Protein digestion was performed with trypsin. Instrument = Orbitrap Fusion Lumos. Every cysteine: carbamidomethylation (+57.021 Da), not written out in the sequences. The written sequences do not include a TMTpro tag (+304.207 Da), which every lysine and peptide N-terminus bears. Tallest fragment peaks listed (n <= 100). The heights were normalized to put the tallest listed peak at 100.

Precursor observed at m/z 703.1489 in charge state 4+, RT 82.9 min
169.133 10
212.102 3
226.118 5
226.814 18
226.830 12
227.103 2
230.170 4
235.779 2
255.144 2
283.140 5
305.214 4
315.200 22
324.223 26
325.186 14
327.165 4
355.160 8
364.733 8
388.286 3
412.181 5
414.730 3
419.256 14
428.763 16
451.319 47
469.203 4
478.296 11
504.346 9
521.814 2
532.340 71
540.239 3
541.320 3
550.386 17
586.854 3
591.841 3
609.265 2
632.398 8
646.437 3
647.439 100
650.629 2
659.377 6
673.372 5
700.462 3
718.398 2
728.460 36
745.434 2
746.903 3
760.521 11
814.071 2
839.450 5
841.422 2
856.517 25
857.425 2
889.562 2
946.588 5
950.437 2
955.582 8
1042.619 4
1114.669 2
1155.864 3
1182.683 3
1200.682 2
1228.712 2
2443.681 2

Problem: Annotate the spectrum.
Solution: 451.32 [y1]; 550.39 [y2]; 647.44 [y3]; 324.22 [y3++]; 760.52 [y4]; 889.56 [y5]; 946.59 [y6]; 1114.67 [y8]; 1228.71 [y10]; 419.26 [b1]; 532.34 [b2]; 728.46 [b4]; 856.52 [b5]; 955.58 [b6]; 1042.62 [b7]; 1200.68 [b9]; 1182.68 [b9-H2O]; 504.35 [a2]; 700.46 [a4]; 212.10 [int(GGP)]; 226.12 [int(GPA)]; 283.14 [int(AGGP)]; 325.19 [int(PVQ)]; 355.16 [int(PAGE)]; 469.20 [int(GTYF)]; 305.21 [cleaved tag]

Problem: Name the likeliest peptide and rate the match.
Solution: NIPVQVSGTYFAGGPAGELPVK
Posterior probability: 0.99